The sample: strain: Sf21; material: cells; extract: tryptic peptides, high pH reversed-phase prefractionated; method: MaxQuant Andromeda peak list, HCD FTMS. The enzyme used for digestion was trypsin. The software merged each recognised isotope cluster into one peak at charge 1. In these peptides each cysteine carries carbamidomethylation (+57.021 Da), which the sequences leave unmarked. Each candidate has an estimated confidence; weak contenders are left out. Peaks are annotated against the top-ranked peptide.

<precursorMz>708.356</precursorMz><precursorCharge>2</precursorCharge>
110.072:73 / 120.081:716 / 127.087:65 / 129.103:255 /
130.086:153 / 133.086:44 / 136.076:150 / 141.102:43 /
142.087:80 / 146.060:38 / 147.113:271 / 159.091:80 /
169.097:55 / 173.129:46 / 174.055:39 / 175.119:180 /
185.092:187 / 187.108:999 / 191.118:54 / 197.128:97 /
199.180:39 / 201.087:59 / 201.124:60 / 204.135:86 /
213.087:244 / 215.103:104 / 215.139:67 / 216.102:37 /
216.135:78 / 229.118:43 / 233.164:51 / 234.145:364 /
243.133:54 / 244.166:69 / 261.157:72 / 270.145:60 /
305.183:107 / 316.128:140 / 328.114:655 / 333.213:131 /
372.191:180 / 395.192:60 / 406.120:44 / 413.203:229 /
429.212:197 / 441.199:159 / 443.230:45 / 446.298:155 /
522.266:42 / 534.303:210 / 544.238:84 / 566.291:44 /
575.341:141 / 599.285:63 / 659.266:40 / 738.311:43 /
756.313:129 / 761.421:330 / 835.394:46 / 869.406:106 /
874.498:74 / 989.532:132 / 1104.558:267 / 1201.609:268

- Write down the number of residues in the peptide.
  Peptide length = 12 residues.

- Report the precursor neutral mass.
  1414.697 Da; that is (m/z − 1.00728) times 2.

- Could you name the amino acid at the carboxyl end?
  K = lysine.

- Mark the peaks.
  187.108 -> a2 | 328.114 -> internal PDD | 234.145 -> y2 | 761.421 -> y6 | 147.113 -> y1 | 1201.609 -> y10 | 1104.558 -> y9 | 129.103 -> y1-H2O | 429.212 -> internal IWE | 441.199 -> internal PDDI | 446.298 -> y4 | 130.086 -> y1-NH3 | 575.341 -> y5 | 989.532 -> y8 | 333.213 -> y3 | 215.103 -> b2 | 544.238 -> internal DIWE | 159.091 -> imm. W | 216.135 -> y2-H2O | 874.498 -> y7

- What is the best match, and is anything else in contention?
  DVPDDIWELVSK
Assignment confidence: almost certain, 99%
Could also be: n/a